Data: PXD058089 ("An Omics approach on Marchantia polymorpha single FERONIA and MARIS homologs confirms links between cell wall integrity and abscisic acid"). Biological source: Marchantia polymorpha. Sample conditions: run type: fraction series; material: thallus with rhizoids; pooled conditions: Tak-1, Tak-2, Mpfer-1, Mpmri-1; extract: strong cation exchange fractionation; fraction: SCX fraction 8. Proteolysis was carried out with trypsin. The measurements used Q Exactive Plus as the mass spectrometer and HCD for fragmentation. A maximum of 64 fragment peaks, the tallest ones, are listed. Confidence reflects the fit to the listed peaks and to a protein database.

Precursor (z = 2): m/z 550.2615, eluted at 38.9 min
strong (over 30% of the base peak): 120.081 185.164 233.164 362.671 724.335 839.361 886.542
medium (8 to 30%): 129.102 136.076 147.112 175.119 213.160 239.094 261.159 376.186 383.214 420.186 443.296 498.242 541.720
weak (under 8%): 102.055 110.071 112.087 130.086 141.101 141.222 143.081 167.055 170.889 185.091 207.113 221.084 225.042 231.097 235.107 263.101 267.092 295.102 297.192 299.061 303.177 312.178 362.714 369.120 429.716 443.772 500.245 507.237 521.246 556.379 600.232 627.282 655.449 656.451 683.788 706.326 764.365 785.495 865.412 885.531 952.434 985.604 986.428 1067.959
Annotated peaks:
y(6)	724.34
a(2)	233.16
imm F	120.08
y(6)^2	362.67
y(7)	839.36
y(1)	175.12
b(2)	261.16
y(3)	383.21
y(7)^2	420.19
b(3)	376.19
y(4)	498.24
y(5)	627.28
FD internal	263.10
y(8)	986.43
imm H	110.07
imm E	102.06
FD-CO internal	235.11
y(2)	312.18
y(6)-H2O	706.33
imm R-NH3	112.09
Interpretation: LFDPEDAHR
Match confidence: 0.99
Modifications: none; Molecular formula: C48H70N14O16; Theoretical neutral mass: 1098.5094 Da; Error: -0.9 ppm; Matched intensity: 58%; Cleavages seen: 8 of 8; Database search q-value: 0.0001; Protein's organism: Marchantia polymorpha; Observed mass: 1098.508 Da